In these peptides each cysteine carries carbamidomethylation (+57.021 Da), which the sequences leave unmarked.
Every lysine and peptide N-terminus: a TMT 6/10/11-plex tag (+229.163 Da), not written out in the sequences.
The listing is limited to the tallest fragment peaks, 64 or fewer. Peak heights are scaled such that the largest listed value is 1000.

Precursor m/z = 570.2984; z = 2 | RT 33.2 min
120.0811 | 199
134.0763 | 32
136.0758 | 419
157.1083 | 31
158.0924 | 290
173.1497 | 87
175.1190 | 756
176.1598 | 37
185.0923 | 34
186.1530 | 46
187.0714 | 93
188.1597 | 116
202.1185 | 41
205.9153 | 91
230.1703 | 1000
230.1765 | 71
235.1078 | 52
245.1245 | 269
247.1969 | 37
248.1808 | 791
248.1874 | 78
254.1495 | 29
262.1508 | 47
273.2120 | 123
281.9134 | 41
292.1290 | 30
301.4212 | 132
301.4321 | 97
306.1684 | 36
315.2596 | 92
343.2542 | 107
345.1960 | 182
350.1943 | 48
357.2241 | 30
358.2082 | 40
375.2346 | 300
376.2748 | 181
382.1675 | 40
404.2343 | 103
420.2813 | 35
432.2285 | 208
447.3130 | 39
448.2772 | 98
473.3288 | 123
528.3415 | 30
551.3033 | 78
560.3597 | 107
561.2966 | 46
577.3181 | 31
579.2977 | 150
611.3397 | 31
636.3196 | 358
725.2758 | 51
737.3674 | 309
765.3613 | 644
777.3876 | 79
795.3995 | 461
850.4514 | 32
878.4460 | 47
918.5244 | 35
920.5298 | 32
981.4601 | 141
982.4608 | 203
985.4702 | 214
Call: DSFGELSR
Match probability: 0.99
Modifications: only the fixed ones | Formula: C46[13C]4H79N12[15N]O17 | Precursor error: +0.1 ppm | Matched intensity: 59% | Bond coverage: 7 of 7 | From protein: Adenomatous polyposis coli protein 2 (Apc2, Q9Z1K7) | Protein positions: 118-125 | Stretches of unproven order: none
Identified fragments: 120.08 [Imm-F], 157.11 [y_1-H2O+], 158.09 [y_1-NH3+], 175.12 [y_1+], 187.07 [internal GE], 230.17 [intact tag], 235.11 [internal SF], 245.12 [y_2-NH3+], 262.15 [y_2+], 292.13 [internal SFG], 345.20 [b_1+], 357.22 [y_3-H2O+], 358.21 [y_3-NH3+], 375.23 [y_3+], 404.23 [a_2+], 432.23 [b_2+], 551.30 [a_3+], 561.30 [y_5+], 579.30 [b_3+], 636.32 [b_4+], 737.37 [a_5+], 765.36 [b_5+], 777.39 [y_7-H2O+], 795.40 [y_7+], 850.45 [a_6+], 878.45 [b_6+]

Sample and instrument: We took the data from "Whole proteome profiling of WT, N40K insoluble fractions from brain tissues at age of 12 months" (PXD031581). Sample organism: Mus musculus. Experimental condition: run type: fraction series; material: hippocampus; time: 12 months of age; extract: RIPA-insoluble fraction (8 M urea, 2% SDS); tmt mix: wild type and N40K transgenic; fraction: 30. The proteins had been digested by trypsin. Which instrument and fragmentation? Q Exactive HF and HCD.